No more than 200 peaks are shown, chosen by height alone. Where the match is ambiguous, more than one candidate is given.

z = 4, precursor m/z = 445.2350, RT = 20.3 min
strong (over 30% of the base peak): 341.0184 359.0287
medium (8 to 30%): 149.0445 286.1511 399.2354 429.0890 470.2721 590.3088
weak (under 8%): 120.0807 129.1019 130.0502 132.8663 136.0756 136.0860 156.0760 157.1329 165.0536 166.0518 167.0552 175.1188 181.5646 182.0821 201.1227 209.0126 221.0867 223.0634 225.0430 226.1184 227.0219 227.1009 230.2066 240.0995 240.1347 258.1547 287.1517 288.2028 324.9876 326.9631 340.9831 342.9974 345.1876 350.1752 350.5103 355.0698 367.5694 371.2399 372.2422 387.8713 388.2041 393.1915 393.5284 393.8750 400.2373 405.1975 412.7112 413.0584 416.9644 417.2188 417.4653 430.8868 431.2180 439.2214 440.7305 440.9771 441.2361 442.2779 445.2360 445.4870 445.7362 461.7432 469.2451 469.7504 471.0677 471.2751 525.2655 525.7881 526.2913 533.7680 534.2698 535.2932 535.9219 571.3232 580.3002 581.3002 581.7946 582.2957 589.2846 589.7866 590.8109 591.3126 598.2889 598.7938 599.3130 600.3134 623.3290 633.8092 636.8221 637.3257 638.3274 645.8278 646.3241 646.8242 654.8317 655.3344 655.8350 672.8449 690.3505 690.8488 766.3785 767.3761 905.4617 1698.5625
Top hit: RELAEEKREGYERL, secure, 99%
Chemical formula: C75H124N24O26
Share of listed intensity explained: 33%
Protein: Ferritin light chain (FTL, P02792)
Taxon: Homo sapiens
Order not shown by the fragments: R1-E2, G10-E12, R13-L14
Fragment ions: 288.2028 is y(2) | 637.3257 is y(5) | 766.3785 is y(6) | 461.7432 is y(7)++ | 525.7881 is y(8)++ | 590.3088 is y(9)++ | 393.8750 is y(9)+++ | 654.8317 is y(10)++ | 690.3505 is y(11)++ | 286.1511 is b(2) | 399.2354 is b(3) | 470.2721 is b(4) | 599.3130 is b(5) | 581.7946 is y(9)-NH3++ | 645.8278 is y(10)-H2O++ | 646.3241 is y(10)-NH3++ | 581.3002 is b(5)-H2O | 258.1547 is a(2) | 371.2399 is a(3) | 442.2779 is a(4) | 571.3232 is a(5) | 440.7305 is precursor-H2O++++ | 440.9771 is precursor-NH3++++ | 445.2360 is precursor++++ | 136.0756 is Imm-Y | 287.1517 is b(2) iso1 | 372.2422 is a(3) iso1 | 400.2373 is b(3) iso1 | 445.4870 is precursor++++ iso1 | 445.7362 is precursor++++ iso2 | 471.2751 is b(4) iso1 | 526.2913 is y(8)++ iso1 | 582.2957 is y(9)-NH3++ iso1 | 590.8109 is y(9)++ iso1 | 591.3126 is y(9)++ iso2 | 600.3134 is b(5) iso1 | 638.3274 is y(5) iso1 | 646.8242 is y(10)-NH3++ iso1 | 655.3344 is y(10)++ iso1 | 655.8350 is y(10)++ iso2 | 690.8488 is y(11)++ iso1 | 767.3761 is y(6) iso1

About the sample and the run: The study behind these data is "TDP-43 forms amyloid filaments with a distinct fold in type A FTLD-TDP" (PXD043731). Sample source (organism): Homo sapiens. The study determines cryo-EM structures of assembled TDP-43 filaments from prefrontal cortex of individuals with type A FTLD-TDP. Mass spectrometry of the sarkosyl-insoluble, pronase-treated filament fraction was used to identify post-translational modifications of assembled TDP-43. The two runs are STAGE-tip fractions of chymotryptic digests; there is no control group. Peptides were generated by digestion with chymotrypsin. MS2 spectra: HCD, acquired on Orbitrap Eclipse.